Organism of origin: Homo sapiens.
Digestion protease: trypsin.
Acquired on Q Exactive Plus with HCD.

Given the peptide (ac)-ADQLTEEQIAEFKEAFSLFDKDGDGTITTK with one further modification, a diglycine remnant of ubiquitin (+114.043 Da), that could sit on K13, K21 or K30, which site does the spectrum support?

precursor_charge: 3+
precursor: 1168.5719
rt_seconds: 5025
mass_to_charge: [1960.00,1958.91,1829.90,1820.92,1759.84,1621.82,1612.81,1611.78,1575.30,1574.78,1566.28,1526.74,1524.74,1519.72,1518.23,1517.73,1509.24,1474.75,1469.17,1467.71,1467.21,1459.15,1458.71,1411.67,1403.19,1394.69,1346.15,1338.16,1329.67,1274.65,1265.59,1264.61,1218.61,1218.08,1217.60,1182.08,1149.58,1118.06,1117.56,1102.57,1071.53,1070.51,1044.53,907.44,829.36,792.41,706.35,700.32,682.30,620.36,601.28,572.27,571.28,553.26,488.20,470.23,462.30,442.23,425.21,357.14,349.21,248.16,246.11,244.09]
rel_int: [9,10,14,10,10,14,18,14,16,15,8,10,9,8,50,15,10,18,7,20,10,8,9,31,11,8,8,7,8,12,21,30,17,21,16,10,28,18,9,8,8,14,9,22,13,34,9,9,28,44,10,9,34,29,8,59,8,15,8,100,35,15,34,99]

K21 carries the modification: (ac)-ADQLTEEQIAEFKEAFSLFDK(gg)DGDGTITTK. The site that agrees with y10 at 1149.58, y11 at 1264.61 and y12 at 1411.67 is K21 and not K13. It is K21, and not K30, that fits y3 at 349.21, y6 at 620.36 and y8 at 792.41.

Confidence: 90%
Annotation: 248.16 (y2), 349.21 (y3), 462.30 (y4), 620.36 (y6), 792.41 (y8), 907.44 (y9), 1149.58 (y10), 1264.61 (y11), 1411.67 (y12), 706.35 (y12^2), 1524.74 (y13), 1611.78 (y14), 1829.90 (y16), 1958.91 (y17), 1117.56 (y19^2), 1182.08 (y20^2), 1217.60 (y21^2), 1338.16 (y23^2), 1467.21 (y25^2), 1517.73 (y26^2), 357.14 (b3), 470.23 (b4), 571.28 (b5), 700.32 (b6), 829.36 (b7), 1070.51 (b9), 1329.67 (y23-NH3^2), 1458.71 (y25-NH3^2), 1509.24 (y26-NH3^2), 553.26 (b5-H2O), 682.30 (b6-H2O), 244.09 (internal DQ), 488.20 (internal TEEQ), 1118.06 (y19^2 iso1), 1467.71 (y25^2 iso1), 1518.23 (y26^2 iso1)